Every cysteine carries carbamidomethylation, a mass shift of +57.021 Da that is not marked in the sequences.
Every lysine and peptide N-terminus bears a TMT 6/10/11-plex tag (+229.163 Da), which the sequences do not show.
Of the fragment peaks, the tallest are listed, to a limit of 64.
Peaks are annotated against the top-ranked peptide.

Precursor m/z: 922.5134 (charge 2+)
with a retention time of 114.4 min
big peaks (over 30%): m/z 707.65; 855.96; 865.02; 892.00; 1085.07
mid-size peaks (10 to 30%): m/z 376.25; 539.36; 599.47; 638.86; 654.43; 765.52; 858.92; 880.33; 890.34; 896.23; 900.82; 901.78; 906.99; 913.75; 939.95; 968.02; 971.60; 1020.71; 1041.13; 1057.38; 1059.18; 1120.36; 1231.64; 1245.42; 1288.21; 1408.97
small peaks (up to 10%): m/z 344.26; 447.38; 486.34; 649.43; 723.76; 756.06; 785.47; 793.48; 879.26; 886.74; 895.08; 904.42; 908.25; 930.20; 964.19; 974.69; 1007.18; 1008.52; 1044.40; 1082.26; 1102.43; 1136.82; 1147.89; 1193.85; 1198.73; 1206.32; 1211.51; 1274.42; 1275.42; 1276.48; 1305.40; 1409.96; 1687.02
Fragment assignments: 376.25 -> y1 +K; 880.33 -> y6; 1274.42 -> y9 +CYA; 344.26 -> b1 +N; 913.75 -> precursor-H2O^2; 1275.42 -> y9+i
ID: NLICYAGYVANK [tentative, 55%]; PPPAGETVTGGFGAK [speculative, 10%]; anything else [speculative, 35%]

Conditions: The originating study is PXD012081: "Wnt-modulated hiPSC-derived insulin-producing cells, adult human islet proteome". The origin of the sample is Homo sapiens. The sample: run type: fraction series; material: hiPSC-derived pancreatic endocrine cells and adult pancreatic islets (mixed in TMT pool); extract: basic pH reversed-phase peptide fraction. The protein sample was treated with trypsin for digestion. Acquired on Orbitrap Fusion with CID. Fragment masses are of low resolution, good to about 0.5 m/z.